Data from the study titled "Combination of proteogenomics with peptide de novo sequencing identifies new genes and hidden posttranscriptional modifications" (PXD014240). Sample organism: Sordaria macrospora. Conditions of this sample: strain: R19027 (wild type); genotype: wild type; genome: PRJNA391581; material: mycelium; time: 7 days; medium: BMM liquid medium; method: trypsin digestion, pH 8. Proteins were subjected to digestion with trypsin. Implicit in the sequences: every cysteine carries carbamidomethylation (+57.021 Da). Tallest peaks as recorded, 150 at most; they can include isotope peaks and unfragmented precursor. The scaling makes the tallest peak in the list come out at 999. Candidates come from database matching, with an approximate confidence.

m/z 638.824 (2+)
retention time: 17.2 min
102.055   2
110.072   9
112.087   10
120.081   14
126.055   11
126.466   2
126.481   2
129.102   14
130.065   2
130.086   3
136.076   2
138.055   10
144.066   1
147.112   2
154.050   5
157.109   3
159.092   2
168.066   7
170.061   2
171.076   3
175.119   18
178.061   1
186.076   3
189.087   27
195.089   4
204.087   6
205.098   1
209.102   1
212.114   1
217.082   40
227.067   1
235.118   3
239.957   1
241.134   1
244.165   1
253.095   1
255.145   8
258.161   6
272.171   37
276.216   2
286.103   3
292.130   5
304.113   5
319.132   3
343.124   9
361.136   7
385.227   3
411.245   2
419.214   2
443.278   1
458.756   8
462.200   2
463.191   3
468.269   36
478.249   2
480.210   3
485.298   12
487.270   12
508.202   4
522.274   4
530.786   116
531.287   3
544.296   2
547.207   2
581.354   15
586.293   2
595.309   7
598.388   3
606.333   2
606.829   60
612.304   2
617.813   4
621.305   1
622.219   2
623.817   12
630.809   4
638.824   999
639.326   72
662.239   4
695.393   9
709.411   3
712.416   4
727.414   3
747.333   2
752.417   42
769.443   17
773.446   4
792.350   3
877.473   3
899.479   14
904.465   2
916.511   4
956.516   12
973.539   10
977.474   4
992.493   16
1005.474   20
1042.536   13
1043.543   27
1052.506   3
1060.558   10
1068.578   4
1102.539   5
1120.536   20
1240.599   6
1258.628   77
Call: SESGFGNIGRPR
Probability: 0.99
Modified residues: none | Elemental formula: C53H85N19O18 | Monoisotopic mass: 1275.6320 Da | Backbone bonds with an ion: 10 of 11 | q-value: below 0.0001 | Measured neutral mass: 1275.633 Da | Residues the ladder does not order: G9-R10
Identified fragments: 102.06 immonium E | 112.09 immonium R-NH3 | 120.08 immonium F | 157.11 y_1-H2O | 175.12 y_1 | 189.09 a_2 | 205.10 internal-GF | 217.08 b_2 | 255.15 y_2-NH3 | 272.17 y_2 | 286.10 b_3-H2O | 292.13 internal-SGF | 304.11 b_3 | 343.12 b_4-H2O | 361.14 b_4 | 385.23 y_7^2 | 411.25 y_3-NH3 | 458.76 y_8^2 | 468.27 y_4-NH3 | 480.21 a_5 | 485.30 y_4 | 487.27 y_9^2 | 508.20 b_5 | 522.27 y_10-NH3^2 | 530.79 y_10^2 | 531.29 y_10^2 isotope | 547.21 b_6-H2O | 581.35 y_5-NH3 | 586.29 y_11-H2O^2 | 595.31 y_11^2 | 598.39 y_5 | 638.82 prec^2 | 639.33 prec^2 isotope | 662.24 b_7-NH3 | 695.39 y_6-NH3 | 712.42 y_6 | 752.42 y_7-NH3 | 769.44 y_7 | 792.35 b_8 | 899.48 y_8-NH3 | 916.51 y_8 | 956.52 y_9-NH3 | 973.54 y_9 | 977.47 a_10 | 1005.47 b_10 | 1042.54 y_10-H2O | 1043.54 y_10-NH3 | 1060.56 y_10 | 1102.54 b_11